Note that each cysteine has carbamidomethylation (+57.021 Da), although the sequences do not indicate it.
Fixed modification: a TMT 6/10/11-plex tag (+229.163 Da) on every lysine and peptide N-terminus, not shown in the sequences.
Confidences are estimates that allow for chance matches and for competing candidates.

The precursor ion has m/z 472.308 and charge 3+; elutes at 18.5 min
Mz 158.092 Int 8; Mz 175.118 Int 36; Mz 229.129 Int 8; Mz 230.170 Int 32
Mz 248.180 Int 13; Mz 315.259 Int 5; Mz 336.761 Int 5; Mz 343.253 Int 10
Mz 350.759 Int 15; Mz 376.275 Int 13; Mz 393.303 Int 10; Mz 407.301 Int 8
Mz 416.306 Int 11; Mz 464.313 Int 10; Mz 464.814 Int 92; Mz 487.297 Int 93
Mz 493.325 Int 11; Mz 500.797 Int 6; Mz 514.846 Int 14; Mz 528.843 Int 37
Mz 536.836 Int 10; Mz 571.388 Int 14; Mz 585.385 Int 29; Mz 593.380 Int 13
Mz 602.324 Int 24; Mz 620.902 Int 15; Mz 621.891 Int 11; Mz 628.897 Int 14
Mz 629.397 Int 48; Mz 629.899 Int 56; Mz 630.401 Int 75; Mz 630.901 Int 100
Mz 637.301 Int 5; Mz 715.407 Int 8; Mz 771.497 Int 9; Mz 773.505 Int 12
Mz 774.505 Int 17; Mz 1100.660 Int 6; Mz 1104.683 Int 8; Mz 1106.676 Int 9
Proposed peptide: LKIN(deam)GALAR
Conf.: secure, 99%
Modified residues: deamidation on N4; Molecular formula: C58[13C]8H117N15[15N]2O16; Explained intensity: 48%; Backbone bonds with an ion: 8 of 8; From protein: 40S ribosomal protein S25 (CTHT_0015340, G0S1Y9); Protein positions: 58-66; Taxon: Chaetomium thermophilum
Explained peaks: y5 487.297, b4++ 464.814, b6++ 528.843, y1 175.118, cleaved tag 230.170, b7++ 585.385, y6 602.324, b8++ 620.902, b2++ 350.759, b5++ 493.325, y8++ 536.836, b1 343.253, y7 715.407, y1-NH3 158.092, b3++ 407.301, y2-NH3 229.129, a1 315.259

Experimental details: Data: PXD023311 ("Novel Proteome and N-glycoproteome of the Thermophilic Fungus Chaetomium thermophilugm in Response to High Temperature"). organism=Thermochaetoides thermophila. Experimental condition: strain: CGMCC 3.17990; material: mycelium; medium: CCM medium; time: 3 days growth; temperature: 30, 50 and 55 °C mixed in one TMT set; fraction: 7. Peptides were generated by digestion with trypsin. Peptides were fragmented with HCD and the spectra were recorded on Q Exactive Plus.